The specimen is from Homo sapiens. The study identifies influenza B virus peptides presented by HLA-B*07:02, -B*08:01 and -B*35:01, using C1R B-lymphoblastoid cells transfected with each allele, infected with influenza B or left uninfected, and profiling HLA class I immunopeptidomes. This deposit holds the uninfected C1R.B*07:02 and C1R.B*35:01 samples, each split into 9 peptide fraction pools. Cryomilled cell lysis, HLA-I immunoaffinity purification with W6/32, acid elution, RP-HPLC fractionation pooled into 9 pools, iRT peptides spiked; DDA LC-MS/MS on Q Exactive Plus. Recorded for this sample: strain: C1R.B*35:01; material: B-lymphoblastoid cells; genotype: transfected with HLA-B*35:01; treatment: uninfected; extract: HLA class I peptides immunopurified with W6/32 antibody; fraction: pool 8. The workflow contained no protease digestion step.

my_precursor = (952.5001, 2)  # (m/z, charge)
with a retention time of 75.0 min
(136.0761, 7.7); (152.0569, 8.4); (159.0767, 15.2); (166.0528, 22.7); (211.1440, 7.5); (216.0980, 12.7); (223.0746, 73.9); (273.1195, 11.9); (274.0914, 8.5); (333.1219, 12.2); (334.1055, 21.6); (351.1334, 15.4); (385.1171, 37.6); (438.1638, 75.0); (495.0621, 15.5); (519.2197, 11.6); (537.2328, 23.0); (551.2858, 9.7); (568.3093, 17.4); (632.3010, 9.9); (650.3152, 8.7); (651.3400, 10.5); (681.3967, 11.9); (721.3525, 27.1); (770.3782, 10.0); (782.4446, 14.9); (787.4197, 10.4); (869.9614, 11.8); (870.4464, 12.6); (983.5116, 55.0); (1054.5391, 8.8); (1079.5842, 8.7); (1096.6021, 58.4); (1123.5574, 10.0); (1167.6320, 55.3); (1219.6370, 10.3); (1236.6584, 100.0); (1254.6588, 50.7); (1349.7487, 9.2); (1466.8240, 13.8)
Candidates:
- LPVGSNLTSNLASLVSQGM[Oxidation] (99%)
PTMs: oxidation on M19; Calculated monoisotopic mass: 1902.9721 Da; Error: +7.1 ppm; Explained intensity: 79%; Cleavages seen: 13 of 18; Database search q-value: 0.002; Stretches of unproven order: L1-P2, V3-N6, S9-N10
Fragment matches:
159.0767	y2-CH4SO+
166.0528	y1+
211.1440	b2+
216.0980	int SQ
223.0746	y2+
273.1195	int SQG
333.1219	y3-H2O+
334.1055	y3-NH3+
351.1334	y3+
438.1638	y4+
519.2197	y5-H2O+
537.2328	y5+
551.2858	b6-NH3+
568.3093	b6+
632.3010	y6-H2O+
650.3152	y6+
681.3967	b7+
782.4446	b8+
983.5116	b10+
1079.5842	b11-NH3+
1096.6021	b11+
1167.6320	b12+
1236.6584	b13-H2O+
1254.6588	b13+
1349.7487	b14-H2O+
1466.8240	b15+